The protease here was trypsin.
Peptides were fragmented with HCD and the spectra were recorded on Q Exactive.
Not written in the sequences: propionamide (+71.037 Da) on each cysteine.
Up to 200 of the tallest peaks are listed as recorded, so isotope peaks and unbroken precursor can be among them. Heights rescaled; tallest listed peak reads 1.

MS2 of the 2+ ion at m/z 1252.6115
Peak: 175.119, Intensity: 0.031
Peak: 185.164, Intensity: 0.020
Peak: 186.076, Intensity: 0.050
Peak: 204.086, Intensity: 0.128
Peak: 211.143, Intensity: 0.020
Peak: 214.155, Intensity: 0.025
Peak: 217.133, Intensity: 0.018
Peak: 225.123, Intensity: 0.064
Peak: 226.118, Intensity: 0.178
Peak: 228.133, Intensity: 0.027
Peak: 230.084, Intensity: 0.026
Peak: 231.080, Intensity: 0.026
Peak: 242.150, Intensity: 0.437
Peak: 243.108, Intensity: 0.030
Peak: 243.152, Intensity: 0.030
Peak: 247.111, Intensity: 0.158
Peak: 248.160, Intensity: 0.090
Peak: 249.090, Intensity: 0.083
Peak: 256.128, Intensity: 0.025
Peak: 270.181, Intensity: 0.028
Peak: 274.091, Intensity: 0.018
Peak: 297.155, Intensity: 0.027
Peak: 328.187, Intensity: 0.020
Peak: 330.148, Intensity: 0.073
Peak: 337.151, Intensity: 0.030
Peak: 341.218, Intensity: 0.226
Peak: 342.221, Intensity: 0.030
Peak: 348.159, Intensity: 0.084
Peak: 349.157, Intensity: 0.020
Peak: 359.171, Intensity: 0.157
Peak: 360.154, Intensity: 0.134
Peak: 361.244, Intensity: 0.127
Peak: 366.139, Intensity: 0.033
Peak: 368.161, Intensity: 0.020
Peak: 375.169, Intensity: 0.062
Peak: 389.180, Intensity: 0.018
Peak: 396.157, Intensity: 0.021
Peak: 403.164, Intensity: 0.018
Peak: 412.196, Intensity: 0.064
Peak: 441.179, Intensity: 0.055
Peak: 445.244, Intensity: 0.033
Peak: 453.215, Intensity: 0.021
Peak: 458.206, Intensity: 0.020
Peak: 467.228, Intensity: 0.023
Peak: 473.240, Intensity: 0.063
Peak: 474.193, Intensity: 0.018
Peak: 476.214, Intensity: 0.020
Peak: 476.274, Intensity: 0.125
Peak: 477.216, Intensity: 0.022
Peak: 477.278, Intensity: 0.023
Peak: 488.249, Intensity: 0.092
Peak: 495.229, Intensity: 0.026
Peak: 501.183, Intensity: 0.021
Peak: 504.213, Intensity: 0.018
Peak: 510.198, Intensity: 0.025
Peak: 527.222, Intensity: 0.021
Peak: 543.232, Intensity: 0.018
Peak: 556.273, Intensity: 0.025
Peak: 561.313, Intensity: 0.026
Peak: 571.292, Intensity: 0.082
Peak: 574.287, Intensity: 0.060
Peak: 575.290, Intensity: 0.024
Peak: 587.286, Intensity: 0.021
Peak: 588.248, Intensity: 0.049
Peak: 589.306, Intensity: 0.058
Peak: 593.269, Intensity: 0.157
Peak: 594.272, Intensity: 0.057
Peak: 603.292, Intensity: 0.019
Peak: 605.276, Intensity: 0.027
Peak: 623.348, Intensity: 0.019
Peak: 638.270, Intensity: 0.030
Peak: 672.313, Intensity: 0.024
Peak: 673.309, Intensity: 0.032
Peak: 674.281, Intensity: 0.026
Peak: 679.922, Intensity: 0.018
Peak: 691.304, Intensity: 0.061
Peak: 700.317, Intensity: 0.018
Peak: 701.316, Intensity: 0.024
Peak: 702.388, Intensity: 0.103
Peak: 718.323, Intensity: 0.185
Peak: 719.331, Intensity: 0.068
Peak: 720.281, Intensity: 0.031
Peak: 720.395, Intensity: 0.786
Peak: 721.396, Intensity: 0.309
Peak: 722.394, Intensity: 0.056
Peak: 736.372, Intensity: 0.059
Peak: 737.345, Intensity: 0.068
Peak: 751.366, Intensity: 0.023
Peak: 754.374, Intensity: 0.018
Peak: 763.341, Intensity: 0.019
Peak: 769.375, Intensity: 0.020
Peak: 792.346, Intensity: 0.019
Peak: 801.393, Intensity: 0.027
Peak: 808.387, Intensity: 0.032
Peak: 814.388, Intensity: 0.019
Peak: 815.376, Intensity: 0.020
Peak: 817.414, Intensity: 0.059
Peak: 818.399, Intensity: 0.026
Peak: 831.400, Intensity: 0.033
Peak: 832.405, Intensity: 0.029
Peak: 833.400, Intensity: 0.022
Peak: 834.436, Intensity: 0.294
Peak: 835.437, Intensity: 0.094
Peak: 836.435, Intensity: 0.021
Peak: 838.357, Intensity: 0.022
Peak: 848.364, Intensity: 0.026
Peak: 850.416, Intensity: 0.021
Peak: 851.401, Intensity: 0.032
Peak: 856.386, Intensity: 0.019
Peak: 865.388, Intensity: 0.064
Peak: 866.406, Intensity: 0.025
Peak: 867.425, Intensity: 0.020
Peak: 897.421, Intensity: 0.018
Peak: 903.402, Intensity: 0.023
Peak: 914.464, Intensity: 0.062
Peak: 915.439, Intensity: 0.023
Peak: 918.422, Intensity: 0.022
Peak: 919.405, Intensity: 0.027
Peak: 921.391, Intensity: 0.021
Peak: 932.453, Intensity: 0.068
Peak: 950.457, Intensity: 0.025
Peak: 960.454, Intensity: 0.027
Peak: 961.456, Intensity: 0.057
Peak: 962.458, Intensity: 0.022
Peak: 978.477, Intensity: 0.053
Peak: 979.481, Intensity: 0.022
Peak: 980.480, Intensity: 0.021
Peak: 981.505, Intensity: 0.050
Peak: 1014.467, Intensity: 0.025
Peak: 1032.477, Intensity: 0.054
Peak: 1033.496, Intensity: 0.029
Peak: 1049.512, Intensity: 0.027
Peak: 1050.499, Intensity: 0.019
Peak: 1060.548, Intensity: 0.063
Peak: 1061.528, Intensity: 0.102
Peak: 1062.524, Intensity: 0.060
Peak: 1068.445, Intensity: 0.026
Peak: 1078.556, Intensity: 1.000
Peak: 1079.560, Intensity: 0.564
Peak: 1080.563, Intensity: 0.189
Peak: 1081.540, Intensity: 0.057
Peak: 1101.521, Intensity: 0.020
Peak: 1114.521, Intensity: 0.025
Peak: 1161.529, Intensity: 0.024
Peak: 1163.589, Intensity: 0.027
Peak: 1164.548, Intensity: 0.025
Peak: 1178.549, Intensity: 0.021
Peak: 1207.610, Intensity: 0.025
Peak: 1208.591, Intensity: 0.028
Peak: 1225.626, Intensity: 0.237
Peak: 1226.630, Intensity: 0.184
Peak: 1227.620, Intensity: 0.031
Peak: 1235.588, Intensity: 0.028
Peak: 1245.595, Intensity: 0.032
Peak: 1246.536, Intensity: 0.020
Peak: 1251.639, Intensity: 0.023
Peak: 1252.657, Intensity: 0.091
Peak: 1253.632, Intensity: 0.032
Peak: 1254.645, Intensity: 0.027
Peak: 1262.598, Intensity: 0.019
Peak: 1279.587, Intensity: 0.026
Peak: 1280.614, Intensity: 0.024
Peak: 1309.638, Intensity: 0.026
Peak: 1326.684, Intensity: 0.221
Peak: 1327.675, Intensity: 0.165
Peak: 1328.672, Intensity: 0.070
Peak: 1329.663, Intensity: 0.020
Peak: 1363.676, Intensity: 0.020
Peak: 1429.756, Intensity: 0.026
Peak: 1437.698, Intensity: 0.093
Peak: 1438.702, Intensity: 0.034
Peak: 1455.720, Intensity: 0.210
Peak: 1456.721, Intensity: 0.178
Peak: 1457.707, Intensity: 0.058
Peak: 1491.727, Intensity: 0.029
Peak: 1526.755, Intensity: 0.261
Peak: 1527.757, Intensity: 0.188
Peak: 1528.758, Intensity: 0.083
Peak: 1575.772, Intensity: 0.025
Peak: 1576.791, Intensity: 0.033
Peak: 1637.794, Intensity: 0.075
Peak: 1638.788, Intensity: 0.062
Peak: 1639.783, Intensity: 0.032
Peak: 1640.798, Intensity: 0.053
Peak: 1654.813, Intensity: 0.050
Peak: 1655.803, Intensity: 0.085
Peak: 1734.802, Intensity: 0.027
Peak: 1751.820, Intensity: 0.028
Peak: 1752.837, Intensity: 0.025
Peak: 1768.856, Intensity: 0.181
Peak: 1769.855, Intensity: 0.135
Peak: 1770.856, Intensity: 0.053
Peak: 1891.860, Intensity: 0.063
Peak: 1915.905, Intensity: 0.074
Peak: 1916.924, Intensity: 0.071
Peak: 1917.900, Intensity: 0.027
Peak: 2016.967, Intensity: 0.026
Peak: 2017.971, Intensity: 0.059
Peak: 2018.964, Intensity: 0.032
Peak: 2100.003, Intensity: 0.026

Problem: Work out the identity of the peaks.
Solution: 214.155: a2; 225.123: b2-NH3; 228.133: int QV; 231.080: int M(ox)T-H2O; 242.150: b2; 243.108: int NQ; 243.152: b2 M+1; 247.111: int VM(ox); 248.160: y2; 249.090: int M(ox)T; 330.148: int VM(ox)T-H2O; 341.218: b3; 342.221: b3 M+1; 348.159: int VM(ox)T; 359.171: int PFN; 360.154: int PFD; 361.244: y3; 375.169: int QVM(ox); 396.157: int M(ox)TF; 473.240: int PFDL; 476.214: int QVM(ox)T; 476.274: y4; 477.278: y4 M+1; 488.249: b4; 495.229: int VM(ox)TF; 571.292: b5-H2O; 574.287: int PFDLT; 575.290: int PFDLT M+1; 589.306: b5; 603.292: int PFNPF; 623.348: y5; 702.388: y6-H2O; 718.323: int PFNPFD; 719.331: int PFNPFD M+1; 720.395: y6; 721.396: y6 M+1; 722.394: y6 M+2; 736.372: b6; 817.414: y7-NH3; 834.436: y7; 835.437: y7 M+1; 836.435: y7 M+2; 850.416: b7; 960.454: b8-H2O; 961.456: b8-NH3; 962.458: b8-NH3 M+1; 978.477: b8; 979.481: b8 M+1; 980.480: b8 M+2; 981.505: y8; 1032.477: b9-NH3; 1049.512: b9; 1060.548: y9-H2O; 1061.528: y9-NH3; 1062.524: y9-NH3 M+1; 1078.556: y9; 1079.560: y9 M+1; 1080.563: y9 M+2; 1161.529: b10-NH3; 1178.549: b10; 1207.610: y10-H2O; 1208.591: y10-NH3; 1225.626: y10; 1226.630: y10 M+1; 1279.587: b11; 1309.638: y11-NH3; 1326.684: y11; 1437.698: y12-H2O; 1438.702: y12-H2O M+1; 1455.720: y12; 1456.721: y12 M+1; 1526.755: y13; 1527.757: y13 M+1; 1528.758: y13 M+2; 1637.794: y14-NH3; 1638.788: y14-NH3 M+1; 1639.783: y14-NH3 M+2; 1640.798: y14-NH3 M+3; 1654.813: y14; 1655.803: y14 M+1; 1751.820: y15-NH3; 1752.837: y15-NH3 M+1; 1768.856: y15; 1769.855: y15 M+1; 1770.856: y15 M+2; 1915.905: y16; 1916.924: y16 M+1; 2016.967: y17; 2017.971: y17 M+1; 2018.964: y17 M+2; 2100.003: y18-CH4SO

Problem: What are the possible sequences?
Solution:
- IQVM(ox)TFNQAETFPFNPFDLTK, confident, 99%